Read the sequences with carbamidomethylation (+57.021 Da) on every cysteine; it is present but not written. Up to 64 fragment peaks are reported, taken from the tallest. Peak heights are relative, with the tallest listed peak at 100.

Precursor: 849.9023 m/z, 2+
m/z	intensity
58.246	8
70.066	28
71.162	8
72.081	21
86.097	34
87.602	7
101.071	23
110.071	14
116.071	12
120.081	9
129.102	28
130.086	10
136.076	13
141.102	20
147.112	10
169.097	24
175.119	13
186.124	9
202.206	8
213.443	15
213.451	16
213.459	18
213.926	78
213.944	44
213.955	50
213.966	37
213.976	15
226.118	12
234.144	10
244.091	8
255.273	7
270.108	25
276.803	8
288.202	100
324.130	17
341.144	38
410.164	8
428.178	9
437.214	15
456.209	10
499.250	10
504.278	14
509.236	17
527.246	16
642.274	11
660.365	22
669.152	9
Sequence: APGDSVDYAYGVTDIR (almost certain, 99%)
Monoisotopic mass: 1697.7897 Da
Precursor mass error: +0.2 ppm
Intensity explained: 48%
Protein match: Inactive metallocarboxypeptidase ECM14 (CNAG_02282, J9VV13)
Position in protein: 445-460
Order not fixed by the main ion series: A1-P2, Y8-Y10, G11-V12, T13-D14
Interpreted peaks: 288.202 y2, 341.144 b4, 86.097 Imm-L/I, 70.066 Imm-P, 270.108 PGD internal, 169.097 b2, 660.365 y6, 72.081 Imm-V, 141.102 a2, 509.236 b6-H2O, 527.246 b6, 504.278 y4, 136.076 Imm-Y, 175.119 y1, 226.118 b3, 642.274 b7, 456.209 PGDSV internal, 499.250 a6, 428.178 b5, 410.164 b5-H2O

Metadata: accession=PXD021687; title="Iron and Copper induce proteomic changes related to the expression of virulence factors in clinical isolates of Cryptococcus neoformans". Organism: Cryptococcus neoformans VNI. Cells were broken by bead beating in lysis buffer and the cytoplasmic extract was cleaned on a concentrator gel. Proteins were reduced, alkylated and digested in-gel with trypsin. Label-free nanoLC-MS/MS was run on an EASY-nLC1000 with a Q Exactive HF. Sample details: strain: clinical isolate 2807 (VNI); material: cytoplasmic protein extract of yeast cells; medium: minimal medium. The protein sample was treated with trypsin for digestion. What were the spectra measured on? Q Exactive HF.